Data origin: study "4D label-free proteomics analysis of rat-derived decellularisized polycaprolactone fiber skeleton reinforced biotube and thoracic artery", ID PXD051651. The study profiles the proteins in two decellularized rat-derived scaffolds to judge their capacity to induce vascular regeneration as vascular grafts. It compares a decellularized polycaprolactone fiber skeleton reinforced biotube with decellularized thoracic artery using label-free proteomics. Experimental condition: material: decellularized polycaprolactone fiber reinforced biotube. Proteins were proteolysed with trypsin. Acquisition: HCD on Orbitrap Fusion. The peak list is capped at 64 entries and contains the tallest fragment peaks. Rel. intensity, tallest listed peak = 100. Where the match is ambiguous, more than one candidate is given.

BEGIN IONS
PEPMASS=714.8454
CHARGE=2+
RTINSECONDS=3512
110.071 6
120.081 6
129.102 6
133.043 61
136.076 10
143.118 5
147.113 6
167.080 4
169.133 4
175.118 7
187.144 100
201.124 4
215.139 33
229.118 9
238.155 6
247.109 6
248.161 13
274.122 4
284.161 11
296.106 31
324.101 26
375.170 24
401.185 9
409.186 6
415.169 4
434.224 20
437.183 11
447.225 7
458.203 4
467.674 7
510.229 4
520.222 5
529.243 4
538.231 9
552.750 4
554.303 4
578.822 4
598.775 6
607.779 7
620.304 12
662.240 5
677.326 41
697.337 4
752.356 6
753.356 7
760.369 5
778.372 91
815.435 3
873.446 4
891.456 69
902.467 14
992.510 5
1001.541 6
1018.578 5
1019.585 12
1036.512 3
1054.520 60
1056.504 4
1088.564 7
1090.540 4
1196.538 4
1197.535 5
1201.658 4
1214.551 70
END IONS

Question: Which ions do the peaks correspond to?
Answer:
129.102  y1-H2O+
133.043  Imm-C(cam)
136.076  Imm-Y
147.113  y1+
187.144  a2+
215.139  b2+
248.161  y2+
274.122  int. LC[+57.0215]
296.106  int. C[+57.0215]Y-CO
324.101  int. C[+57.0215]Y
375.170  b3+
434.224  y4+
437.183  int. LC[+57.0215]Y
520.222  b4-H2O+
538.231  b4+
598.775  y10-H2O++
607.779  y10++
620.304  y5+
677.326  y6+
760.369  y7-H2O+
778.372  y7+
873.446  y8-H2O+
891.456  y8+
1036.512  y9-H2O+
1054.520  y9+
1196.538  y10-H2O+
1197.535  y10-H2O+ iso1
1214.551  y10+

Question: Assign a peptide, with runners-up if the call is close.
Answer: {"TLC[+57.0215]YITGWGETK": 0.99}
Another precursor seems to contribute: VELSVSGQNLLDR [z=2] - y1+ 175.118, b2+ 229.118, y7+ 815.435, y8+ 902.467, y9+ 1001.541, y10+ 1088.564, y11+ 1201.658